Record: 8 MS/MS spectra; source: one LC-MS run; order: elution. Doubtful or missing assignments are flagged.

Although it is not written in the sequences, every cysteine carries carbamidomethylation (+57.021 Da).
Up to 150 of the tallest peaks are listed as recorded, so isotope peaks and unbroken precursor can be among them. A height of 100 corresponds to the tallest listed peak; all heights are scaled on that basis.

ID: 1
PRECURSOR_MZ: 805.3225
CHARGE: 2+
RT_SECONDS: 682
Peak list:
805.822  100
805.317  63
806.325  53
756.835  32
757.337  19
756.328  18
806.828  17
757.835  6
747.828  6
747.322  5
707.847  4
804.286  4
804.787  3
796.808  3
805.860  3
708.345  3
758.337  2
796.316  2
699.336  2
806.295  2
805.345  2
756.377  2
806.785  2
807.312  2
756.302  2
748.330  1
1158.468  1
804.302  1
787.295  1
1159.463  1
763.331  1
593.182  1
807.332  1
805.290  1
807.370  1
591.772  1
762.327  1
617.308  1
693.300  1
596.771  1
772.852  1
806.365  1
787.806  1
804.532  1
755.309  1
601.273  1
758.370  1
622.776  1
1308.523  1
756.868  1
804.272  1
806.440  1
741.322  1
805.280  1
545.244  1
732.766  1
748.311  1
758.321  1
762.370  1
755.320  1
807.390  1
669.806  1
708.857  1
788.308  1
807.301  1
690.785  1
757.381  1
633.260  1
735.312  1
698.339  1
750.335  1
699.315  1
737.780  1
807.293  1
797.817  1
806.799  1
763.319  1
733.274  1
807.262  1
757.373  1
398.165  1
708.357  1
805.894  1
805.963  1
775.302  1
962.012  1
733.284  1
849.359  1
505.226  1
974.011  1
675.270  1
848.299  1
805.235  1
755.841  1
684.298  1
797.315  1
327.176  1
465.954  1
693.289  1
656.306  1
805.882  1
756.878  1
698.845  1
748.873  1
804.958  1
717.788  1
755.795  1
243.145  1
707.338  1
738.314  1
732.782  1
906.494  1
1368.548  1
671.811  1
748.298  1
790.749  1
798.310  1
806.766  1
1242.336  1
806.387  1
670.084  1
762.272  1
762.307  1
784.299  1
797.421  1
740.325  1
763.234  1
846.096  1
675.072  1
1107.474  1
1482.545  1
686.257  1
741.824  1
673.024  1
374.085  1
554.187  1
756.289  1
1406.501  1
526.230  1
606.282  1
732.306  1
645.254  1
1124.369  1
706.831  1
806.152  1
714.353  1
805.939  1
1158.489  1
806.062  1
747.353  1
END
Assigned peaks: 645.254 b7-H2O, 750.335 y8-H3PO4, 756.328 precursor-H3PO4²⁺, 756.835 precursor-H3PO4²⁺ 13C, 757.337 precursor-H3PO4²⁺ 13C2, 757.835 precursor-H3PO4²⁺ 13C3, 762.327 b8, 796.316 precursor-H2O²⁺, 796.808 precursor-NH3²⁺, 797.315 precursor-NH3²⁺ 13C, 797.817 precursor-NH3²⁺ 13C2, 805.317 precursor²⁺, 805.822 precursor²⁺ 13C, 848.299 y8, 849.359 b9, 1158.468 y12, 1159.463 y12 13C, 1308.523 b14-H3PO4, 1406.501 b14
Best candidate: GRAS[+79.9663]PGGVSTSSS[+79.9663]DGK, doubtful; or GRAS[+79.9663]PGGVSTS[+79.9663]SSDGK, doubtful; or GRAS[+79.9663]PGGVSTSS[+79.9663]SDGK, doubtful; or GRAS[+79.9663]PGGVST[+79.9663]SSSDGK, doubtful

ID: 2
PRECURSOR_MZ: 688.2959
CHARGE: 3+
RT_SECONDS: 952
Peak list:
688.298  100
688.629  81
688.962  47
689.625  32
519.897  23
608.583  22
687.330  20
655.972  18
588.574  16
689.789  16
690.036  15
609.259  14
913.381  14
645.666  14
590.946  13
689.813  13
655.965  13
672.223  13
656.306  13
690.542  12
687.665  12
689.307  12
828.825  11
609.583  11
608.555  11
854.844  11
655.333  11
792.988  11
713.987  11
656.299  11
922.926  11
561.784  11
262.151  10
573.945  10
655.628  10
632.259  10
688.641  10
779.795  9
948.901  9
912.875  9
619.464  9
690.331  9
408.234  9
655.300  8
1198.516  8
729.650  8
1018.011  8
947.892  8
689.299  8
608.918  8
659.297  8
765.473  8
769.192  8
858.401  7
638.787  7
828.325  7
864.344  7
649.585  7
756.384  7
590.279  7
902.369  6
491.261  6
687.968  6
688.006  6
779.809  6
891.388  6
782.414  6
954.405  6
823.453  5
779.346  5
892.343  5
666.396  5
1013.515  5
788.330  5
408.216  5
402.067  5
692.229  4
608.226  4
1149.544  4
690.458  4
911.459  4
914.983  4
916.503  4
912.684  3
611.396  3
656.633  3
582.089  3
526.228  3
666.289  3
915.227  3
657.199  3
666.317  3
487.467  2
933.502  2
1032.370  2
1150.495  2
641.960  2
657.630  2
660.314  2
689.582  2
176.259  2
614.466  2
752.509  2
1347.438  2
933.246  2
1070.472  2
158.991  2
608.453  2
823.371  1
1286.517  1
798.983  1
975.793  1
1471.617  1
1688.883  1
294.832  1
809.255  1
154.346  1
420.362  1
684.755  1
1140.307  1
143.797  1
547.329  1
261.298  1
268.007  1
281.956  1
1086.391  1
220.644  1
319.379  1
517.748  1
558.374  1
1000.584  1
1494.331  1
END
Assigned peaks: 262.151 y2, 608.583 y17³⁺, 608.918 y17³⁺ 13C, 688.298 precursor³⁺, 688.629 precursor³⁺ 13C, 688.962 precursor³⁺ 13C2, 689.299 precursor³⁺ 13C3, 779.346 y15-H3PO4²⁺, 779.795 y14²⁺, 828.325 y15²⁺, 828.825 y15²⁺ 13C, 854.844 y16-H2O²⁺, 947.892 y18²⁺, 1013.515 b12-H2O, 1032.370 y8, 1198.516 b13
Best candidate: APAPAPPPSGSTS[+79.9663]CGDRDSR, doubtful; or APAPAPPPS[+79.9663]GSTSCGDRDSR, doubtful; or APAPAPPPSGS[+79.9663]TSCGDRDSR, doubtful; or APAPAPPPSGST[+79.9663]SCGDRDSR, doubtful

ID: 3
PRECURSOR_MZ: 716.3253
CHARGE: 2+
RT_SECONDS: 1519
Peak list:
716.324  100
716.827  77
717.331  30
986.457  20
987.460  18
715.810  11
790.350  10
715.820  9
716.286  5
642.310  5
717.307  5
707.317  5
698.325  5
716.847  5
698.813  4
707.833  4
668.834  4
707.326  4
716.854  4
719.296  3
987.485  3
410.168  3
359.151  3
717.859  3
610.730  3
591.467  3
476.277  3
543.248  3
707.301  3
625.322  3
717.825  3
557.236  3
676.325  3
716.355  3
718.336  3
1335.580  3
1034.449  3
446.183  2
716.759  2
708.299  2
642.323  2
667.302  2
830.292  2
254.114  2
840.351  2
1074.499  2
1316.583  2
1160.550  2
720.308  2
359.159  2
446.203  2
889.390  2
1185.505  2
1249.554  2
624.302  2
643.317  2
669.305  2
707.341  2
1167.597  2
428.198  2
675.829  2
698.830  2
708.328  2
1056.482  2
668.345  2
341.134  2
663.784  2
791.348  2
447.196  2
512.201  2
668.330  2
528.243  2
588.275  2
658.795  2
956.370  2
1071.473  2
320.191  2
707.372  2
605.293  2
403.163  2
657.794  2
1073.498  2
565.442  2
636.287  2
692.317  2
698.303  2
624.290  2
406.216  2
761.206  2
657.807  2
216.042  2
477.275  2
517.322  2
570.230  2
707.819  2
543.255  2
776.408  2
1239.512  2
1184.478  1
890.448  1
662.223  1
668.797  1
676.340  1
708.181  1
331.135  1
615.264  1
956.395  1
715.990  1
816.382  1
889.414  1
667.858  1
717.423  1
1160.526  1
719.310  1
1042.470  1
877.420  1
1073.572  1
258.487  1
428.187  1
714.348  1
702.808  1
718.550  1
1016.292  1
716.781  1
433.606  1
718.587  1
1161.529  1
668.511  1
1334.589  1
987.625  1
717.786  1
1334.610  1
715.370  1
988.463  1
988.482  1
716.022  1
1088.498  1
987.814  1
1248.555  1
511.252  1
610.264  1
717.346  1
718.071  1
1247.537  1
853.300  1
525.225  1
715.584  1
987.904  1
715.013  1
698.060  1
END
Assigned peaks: 216.042 imm. Y(ph), 254.114 b3-H2O, 359.159 b4, 428.187 b5-H2O, 446.183 b5, 476.277 y4, 525.225 b6-H2O, 528.243 y9-H2O²⁺, 543.248 b6, 610.264 int. PVAY[+79.9663]V, 615.264 y11-H2O²⁺, 624.290 y11²⁺, 624.302 b7-H2O, 642.310 b7, 643.317 b7 13C, 658.795 y12-H2O²⁺, 707.317 precursor-H2O²⁺, 716.324 precursor²⁺, 719.296 y5, 790.350 y6, 791.348 y6 13C, 889.414 y7, 956.370 b9, 986.457 y8, 987.460 y8 13C, 1056.482 y9-NH3, 1073.498 y9, 1160.526 y10, 1161.529 y10 13C, 1184.478 b11, 1247.537 y11, 1316.583 y12-H2O, 1334.589 y12
Best candidate: PSSSSPVAY[+79.9663]VETK, fairly confident

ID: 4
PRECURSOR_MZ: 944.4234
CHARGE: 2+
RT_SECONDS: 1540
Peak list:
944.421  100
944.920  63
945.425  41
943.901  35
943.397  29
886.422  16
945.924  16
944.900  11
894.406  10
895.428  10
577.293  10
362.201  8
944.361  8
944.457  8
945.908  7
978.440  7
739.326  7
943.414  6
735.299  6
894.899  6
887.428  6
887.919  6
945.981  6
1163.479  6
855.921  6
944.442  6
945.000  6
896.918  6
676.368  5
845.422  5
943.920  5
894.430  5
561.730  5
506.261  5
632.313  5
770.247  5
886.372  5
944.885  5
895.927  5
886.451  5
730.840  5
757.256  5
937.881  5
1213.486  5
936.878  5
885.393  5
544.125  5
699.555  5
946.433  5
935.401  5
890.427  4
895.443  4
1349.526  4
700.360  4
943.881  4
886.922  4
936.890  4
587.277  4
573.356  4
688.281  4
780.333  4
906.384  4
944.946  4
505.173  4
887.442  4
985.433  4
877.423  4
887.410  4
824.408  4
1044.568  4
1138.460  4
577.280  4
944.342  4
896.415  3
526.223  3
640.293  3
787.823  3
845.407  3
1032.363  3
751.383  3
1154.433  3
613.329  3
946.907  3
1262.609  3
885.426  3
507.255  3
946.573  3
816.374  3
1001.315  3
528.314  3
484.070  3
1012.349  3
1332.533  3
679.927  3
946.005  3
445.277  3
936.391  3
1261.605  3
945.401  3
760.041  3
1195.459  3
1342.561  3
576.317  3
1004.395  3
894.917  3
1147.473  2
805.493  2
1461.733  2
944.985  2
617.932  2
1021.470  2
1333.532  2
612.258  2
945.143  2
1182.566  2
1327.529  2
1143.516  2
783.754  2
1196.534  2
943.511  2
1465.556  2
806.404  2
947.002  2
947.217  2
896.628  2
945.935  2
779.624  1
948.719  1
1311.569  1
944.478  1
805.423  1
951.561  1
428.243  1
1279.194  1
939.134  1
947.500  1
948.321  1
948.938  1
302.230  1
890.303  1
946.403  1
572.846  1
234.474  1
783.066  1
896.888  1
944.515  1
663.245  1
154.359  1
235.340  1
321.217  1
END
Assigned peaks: 362.201 y3, 428.243 b4, 506.261 y5, 577.293 y6, 613.329 b6, 676.368 y7, 700.360 b7, 787.823 y15²⁺, 895.428 precursor-H3PO4²⁺, 895.927 precursor-H3PO4²⁺ 13C, 935.401 precursor-H2O²⁺, 936.391 b9-H2O, 944.421 precursor²⁺, 1021.470 y10, 1195.459 b11-NH3, 1311.569 b12, 1332.533 y13, 1333.532 y13 13C
Best candidate: SLLNQGSS[+79.9663]SEEVAGSSQK, leaning; or SLLNQGS[+79.9663]SSEEVAGSSQK, doubtful; or SLLNQGSSS[+79.9663]EEVAGSSQK, doubtful

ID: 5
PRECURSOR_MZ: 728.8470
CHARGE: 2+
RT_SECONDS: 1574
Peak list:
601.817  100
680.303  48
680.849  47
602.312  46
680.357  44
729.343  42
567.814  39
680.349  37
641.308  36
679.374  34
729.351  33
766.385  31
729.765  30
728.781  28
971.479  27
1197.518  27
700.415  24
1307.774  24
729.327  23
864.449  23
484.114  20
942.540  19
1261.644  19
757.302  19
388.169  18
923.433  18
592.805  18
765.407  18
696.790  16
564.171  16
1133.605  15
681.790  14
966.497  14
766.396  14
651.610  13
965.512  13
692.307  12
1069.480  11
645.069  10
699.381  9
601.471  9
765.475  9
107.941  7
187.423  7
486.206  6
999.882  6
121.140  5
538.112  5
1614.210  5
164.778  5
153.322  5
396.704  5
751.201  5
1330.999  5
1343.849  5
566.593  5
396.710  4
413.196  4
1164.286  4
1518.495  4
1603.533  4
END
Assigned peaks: 601.817 y11-H3PO4²⁺, 692.307 b7, 864.449 y7, 965.512 y8, 1133.605 y10
Best candidate: VGS[+79.9663]PATVTFQQNK, fairly confident

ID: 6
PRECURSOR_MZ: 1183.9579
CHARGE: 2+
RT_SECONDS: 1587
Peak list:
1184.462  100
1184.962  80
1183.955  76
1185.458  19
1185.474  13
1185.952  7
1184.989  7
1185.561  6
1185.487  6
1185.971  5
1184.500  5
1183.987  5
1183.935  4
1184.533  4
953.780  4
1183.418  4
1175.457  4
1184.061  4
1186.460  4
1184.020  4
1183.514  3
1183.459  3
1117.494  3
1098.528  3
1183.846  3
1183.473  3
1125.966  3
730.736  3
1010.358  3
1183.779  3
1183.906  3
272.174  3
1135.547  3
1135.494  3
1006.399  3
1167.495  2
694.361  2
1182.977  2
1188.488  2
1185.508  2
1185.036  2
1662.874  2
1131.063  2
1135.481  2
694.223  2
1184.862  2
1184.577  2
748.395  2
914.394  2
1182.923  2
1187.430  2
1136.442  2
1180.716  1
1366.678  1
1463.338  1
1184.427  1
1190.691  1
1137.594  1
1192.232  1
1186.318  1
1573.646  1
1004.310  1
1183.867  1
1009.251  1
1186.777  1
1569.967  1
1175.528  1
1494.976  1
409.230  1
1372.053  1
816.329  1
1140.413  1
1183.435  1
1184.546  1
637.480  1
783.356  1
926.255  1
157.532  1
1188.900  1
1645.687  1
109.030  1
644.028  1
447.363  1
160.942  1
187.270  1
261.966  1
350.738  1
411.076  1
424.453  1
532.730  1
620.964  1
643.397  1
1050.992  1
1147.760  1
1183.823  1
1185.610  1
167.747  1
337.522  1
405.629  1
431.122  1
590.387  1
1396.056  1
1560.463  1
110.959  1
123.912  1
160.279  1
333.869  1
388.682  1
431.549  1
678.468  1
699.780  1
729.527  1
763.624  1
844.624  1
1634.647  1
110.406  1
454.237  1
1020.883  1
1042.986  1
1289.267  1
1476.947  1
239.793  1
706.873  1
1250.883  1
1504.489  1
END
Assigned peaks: 272.174 y2, 694.223 b6, 694.361 y6, 1167.495 y10-H3PO4, 1175.457 precursor-NH3²⁺, 1183.955 precursor²⁺
Best candidate: DMAECSTPLPEDCS[+79.9663]PTHSPR, tentative

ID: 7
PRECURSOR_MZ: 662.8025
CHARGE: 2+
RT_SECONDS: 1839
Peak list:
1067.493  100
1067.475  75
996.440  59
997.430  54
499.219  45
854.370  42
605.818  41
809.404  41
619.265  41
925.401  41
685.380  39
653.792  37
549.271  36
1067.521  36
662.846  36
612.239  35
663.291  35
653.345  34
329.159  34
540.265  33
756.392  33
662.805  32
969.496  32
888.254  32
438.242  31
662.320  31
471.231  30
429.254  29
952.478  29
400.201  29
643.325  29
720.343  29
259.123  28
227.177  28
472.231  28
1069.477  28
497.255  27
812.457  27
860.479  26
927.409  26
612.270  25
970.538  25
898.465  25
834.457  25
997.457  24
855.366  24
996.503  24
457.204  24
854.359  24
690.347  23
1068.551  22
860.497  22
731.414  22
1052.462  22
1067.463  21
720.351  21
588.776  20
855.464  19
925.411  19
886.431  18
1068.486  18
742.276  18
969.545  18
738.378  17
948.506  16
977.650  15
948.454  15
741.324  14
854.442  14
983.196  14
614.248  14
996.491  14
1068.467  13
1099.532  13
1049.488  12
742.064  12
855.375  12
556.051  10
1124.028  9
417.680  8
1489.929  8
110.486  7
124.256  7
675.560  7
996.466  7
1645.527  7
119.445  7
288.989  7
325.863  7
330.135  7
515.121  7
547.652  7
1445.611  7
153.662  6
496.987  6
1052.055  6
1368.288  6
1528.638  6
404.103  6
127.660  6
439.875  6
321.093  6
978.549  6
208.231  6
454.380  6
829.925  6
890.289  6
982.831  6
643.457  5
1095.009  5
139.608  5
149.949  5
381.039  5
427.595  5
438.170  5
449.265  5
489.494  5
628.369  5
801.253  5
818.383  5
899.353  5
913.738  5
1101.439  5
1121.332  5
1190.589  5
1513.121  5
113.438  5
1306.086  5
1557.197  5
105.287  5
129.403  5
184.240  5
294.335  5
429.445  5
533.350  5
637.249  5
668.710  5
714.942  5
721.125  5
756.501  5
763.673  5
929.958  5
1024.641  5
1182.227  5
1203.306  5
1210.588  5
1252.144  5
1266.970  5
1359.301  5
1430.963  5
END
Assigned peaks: 329.159 b3, 400.201 b4, 471.231 b5, 612.239 y5, 653.792 precursor-H2O²⁺, 756.392 y7-H3PO4, 809.404 b8-H2O, 854.370 y7, 855.366 y7 13C, 855.375 y7 13C, 898.465 y9-H3PO4, 925.401 y8, 969.496 y10-H3PO4, 996.440 y9, 1067.475 y10
Best candidate: AWAAALENSS[+79.9663]PK, leaning; or AWAAALENS[+79.9663]SPK, doubtful

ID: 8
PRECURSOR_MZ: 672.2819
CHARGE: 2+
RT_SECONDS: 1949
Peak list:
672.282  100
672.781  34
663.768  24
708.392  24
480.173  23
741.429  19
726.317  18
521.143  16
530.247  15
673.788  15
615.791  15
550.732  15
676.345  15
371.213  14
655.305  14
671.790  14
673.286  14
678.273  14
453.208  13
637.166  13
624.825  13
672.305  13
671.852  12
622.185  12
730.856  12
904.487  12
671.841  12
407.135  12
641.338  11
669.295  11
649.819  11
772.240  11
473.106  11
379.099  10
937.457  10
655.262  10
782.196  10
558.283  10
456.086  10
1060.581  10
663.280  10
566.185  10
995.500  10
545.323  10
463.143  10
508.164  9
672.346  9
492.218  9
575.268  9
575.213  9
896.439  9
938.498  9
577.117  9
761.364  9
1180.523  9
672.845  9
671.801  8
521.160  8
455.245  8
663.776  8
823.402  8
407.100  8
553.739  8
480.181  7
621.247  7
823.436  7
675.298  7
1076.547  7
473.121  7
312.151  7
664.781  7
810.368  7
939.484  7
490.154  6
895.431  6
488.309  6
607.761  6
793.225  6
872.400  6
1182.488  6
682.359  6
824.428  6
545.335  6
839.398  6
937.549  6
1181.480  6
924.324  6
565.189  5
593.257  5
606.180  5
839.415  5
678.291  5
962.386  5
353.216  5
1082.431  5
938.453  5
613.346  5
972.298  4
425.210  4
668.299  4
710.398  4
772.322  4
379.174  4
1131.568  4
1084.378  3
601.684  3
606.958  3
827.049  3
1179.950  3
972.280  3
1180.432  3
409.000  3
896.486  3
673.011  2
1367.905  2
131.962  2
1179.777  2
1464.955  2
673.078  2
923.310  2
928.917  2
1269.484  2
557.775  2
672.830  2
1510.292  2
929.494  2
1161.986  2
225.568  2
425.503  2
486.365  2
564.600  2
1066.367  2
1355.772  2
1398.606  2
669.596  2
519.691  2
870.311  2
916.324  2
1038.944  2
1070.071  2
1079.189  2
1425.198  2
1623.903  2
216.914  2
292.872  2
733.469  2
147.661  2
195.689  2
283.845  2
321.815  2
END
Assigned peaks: 379.099 a2, 407.100 b2, 488.309 y4, 521.143 b3, 545.335 y5, 663.280 precursor-H2O²⁺, 663.768 precursor-NH3²⁺, 663.776 precursor-H2O²⁺ 13C, 672.282 precursor²⁺, 672.781 precursor²⁺ 13C, 708.392 y6, 782.196 b5-NH3, 823.436 y7, 937.457 y8, 938.453 y8 13C, 1066.367 b8-H2O, 1084.378 b8, 1180.432 b9-NH3
Best candidate: YY[+79.9663]NDYGDIIK, fairly confident; or Y[+79.9663]YNDYGDIIK, doubtful

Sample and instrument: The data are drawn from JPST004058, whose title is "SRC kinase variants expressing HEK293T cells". Taxonomy: Homo sapiens. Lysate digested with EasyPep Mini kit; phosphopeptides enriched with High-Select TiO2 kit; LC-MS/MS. Conditions of this sample: strain: HEK293T; material: cell lysate; extract: TiO2 phosphopeptide enrichment. The digestion used trypsin.